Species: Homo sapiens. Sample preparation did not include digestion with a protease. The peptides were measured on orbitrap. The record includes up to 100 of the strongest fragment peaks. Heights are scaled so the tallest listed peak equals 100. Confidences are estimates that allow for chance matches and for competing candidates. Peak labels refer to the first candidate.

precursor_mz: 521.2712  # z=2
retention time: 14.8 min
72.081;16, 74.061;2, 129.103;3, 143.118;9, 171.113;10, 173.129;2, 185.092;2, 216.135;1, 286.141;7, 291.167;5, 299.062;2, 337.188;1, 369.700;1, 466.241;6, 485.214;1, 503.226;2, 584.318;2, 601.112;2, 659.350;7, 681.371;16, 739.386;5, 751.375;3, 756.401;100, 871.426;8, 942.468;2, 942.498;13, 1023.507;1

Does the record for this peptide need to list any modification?
No, there is none to report.

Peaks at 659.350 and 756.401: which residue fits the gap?
The residue matching the gap of 97.051 is proline (P), residue mass 97.053.

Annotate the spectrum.
y7 756.401 | V immonium 72.081 | int(PPRDSK) 681.371 | b2 171.113 | a2 143.118 | y8 871.426 | b3 286.141 | y6 659.350 | int(DPPR) 466.241 | y3 291.167 | b7 751.375 | y9 942.468 | int(PRDSK) 584.318 | int(SK) 216.135 | y7-H2O 2+ 369.700

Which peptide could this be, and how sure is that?
VADPPRDSKG
Reliability: firm